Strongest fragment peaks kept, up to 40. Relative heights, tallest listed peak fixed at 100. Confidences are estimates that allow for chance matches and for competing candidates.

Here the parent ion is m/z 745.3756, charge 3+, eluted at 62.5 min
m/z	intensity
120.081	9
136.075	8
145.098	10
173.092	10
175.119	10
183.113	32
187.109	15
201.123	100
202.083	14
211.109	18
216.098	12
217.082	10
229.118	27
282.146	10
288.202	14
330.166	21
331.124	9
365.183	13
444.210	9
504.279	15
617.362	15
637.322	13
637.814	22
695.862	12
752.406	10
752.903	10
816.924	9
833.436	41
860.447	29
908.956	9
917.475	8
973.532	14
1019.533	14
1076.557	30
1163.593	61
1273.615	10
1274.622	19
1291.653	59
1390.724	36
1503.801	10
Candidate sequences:
1. EVATNSELVQSGK[Carboxymethyl]SEISELR | 75%
Fragment matches: 175.12 y1 | 288.20 y2 | 504.28 y4 | 617.36 y5 | 833.44 y7 | 1019.53 y8 | 1076.56 y9 | 1163.59 y10 | 1291.65 y11 | 1390.72 y12 | 695.86 y12²⁺ | 1503.80 y13 | 752.41 y13²⁺ | 816.92 y14²⁺ | 860.45 y15²⁺ | 917.48 y16²⁺ | 229.12 b2 | 1274.62 y11-NH3 | 637.32 y11-H2O²⁺ | 637.81 y11-NH3²⁺ | 908.96 y16-NH3²⁺ | 211.11 b2-H2O | 282.15 b3-H2O | 201.12 a2 | 145.10 AT-CO internal | 173.09 AT internal | 202.08 NS internal | 216.10 TN internal | 217.08 SE internal | 330.17 SEL internal | 331.12 NSE internal | 444.21 NSEL internal | 752.90 y13²⁺ M+1

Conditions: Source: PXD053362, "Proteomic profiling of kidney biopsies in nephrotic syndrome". Sample source (organism): Homo sapiens. The sample: material: laser-microdissected kidney biopsy tissue (FFPE); clinical group: idiopathic nephrotic syndrome. Enzyme used for proteolysis: trypsin. Acquired on Orbitrap Exploris 480 with HCD.